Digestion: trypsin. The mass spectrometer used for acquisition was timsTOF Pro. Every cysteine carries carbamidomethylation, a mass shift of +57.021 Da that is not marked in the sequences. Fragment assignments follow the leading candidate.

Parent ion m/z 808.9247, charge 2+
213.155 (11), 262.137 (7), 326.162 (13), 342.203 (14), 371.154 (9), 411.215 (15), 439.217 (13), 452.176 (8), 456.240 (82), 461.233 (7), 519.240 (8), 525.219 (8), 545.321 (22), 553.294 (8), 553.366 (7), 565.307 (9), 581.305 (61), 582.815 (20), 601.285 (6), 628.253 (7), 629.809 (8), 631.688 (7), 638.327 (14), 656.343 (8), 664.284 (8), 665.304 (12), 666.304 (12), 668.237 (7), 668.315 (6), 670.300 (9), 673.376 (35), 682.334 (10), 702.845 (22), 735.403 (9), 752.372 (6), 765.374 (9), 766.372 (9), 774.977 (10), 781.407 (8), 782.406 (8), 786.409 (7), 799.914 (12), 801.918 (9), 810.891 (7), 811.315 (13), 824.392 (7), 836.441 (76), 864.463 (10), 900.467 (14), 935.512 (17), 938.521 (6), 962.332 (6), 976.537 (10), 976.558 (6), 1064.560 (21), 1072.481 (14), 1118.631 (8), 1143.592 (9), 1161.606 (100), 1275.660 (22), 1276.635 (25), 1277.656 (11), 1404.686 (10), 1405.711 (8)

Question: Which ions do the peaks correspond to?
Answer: 262.137 y2, 545.321 y5, 673.376 y6, 836.441 y7, 935.512 y8, 1064.560 y9, 1161.606 y10, 581.305 y10²⁺, 1275.660 y11, 638.327 y11²⁺, 1404.686 y12, 702.845 y12²⁺, 752.372 y13²⁺, 213.155 b2, 342.203 b3, 456.240 b4, 553.294 b5, 682.334 b6, 781.407 b7, 1143.592 y10-H2O, 629.809 y11-NH3²⁺, 439.217 b4-NH3, 665.304 b6-NH3, 799.914 prec-H2O²⁺

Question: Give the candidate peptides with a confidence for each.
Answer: IVENPEVYQGLLDK (very high)